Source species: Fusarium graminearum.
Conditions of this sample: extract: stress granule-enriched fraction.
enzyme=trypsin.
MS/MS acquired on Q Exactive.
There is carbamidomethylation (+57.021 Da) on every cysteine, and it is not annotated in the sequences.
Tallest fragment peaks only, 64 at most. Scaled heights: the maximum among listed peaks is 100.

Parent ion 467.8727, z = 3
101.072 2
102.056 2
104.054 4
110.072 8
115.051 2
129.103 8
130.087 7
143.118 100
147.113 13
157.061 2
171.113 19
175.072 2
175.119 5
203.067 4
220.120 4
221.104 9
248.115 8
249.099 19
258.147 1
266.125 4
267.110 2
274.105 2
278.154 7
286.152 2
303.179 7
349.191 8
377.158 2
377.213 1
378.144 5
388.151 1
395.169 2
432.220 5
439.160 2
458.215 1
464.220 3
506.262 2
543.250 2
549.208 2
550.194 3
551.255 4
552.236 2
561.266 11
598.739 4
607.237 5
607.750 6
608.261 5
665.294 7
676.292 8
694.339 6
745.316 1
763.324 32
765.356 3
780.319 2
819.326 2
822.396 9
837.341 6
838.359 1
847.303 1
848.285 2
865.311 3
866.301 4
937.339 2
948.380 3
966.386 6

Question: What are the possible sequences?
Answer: {"GIQHEGN[Deamidated]GGSDAMK": 0.99}

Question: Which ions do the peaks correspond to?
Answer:
* 101.072 = Imm-Q
* 102.056 = Imm-E
* 104.054 = Imm-M
* 110.072 = Imm-H
* 115.051 = GG internal
* 129.103 = y1-H2O
* 130.087 = y1-NH3
* 143.118 = a2
* 147.113 = y1
* 171.113 = b2
* 175.072 = SD-CO internal
* 203.067 = SD internal
* 249.099 = HE-H2O internal
* 266.125 = QH internal
* 267.110 = HE internal
* 274.105 = SDA internal
* 278.154 = y2
* 349.191 = y3
* 377.158 = QHE-H2O internal
* 395.169 = QHE internal
* 439.160 = HEGN[Deamidated] internal
* 464.220 = y4
* 551.255 = y5
* 665.294 = y7
* 780.319 = y8
* 819.326 = y9-H2O
* 837.341 = y9
* 948.380 = y10-H2O
* 966.386 = y10

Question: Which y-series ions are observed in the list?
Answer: y1, y2, y3, y4, y5, y7, y8, y9 and y10.